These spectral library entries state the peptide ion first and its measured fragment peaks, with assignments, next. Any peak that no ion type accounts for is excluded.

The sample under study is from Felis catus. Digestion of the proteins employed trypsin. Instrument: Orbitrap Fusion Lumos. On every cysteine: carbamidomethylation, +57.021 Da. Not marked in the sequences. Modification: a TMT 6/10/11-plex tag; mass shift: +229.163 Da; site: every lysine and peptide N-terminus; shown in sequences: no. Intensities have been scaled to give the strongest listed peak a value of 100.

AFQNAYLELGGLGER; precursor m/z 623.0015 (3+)
120.08 14 imm(F)
136.07 79 imm(Y)
175.12 17 y1
215.14 14 int LE-28
230.17 23 cleaved tag
243.13 12 int LE
301.21 12 b1
344.16 7 y3-17
361.18 15 y3
448.27 28 b2
531.29 20 y5
576.33 40 b3
588.31 80 y6
662.38 6 a4
690.38 69 b4
701.39 53 y7
733.42 20 a5
761.41 100 b5
812.42 9 y8-18
830.43 52 y8
896.48 10 a6
924.47 52 b6
943.52 45 y9
1037.56 6 b7
1106.58 16 y10
1166.60 9 b8
ID confidence: confident, 99%